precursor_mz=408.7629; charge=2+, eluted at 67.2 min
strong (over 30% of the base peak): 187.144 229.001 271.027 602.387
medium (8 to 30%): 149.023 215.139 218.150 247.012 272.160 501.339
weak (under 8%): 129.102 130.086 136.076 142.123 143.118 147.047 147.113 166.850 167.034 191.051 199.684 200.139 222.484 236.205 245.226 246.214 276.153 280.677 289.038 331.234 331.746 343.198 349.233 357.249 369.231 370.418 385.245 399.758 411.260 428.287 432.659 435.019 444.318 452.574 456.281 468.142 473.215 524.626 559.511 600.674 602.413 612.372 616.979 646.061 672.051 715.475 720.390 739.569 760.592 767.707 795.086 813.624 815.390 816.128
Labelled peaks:
- 147.113: y1 +K
- 218.150: y2 +A
- 331.234: y3 +L
- 444.318: y4 +L
- 501.339: y5 +G
- 602.387: y6 +T
- 715.475: y7 +L
- 215.139: b2 +TL
- 129.102: y1-H2O
- 130.086: y1-NH3
- 200.139: y2-H2O
- 349.233: y7-H2O++
- 187.144: a2
- 399.758: parent-H2O++
- 272.160: int LTG
- 385.245: int LTGL
Interpretation: TLTGLLAK
Confidence: almost certain, 99%
Modified residues: none | Formula: C37H69N9O11 | Calculated monoisotopic mass: 815.5117 Da | Share of listed intensity explained: 55% | Bond coverage: 7 of 7 | Order not fixed by the main ion series: none

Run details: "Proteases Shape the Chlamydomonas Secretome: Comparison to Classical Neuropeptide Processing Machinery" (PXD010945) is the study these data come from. Source species: Chlamydomonas reinhardtii. Recorded for this sample: material: soluble secretome of mating gametes; extract: SDS-PAGE gel slice, tryptic digest. Peptides were generated by digestion with trypsin. Tandem mass spectra were obtained on Orbitrap Fusion.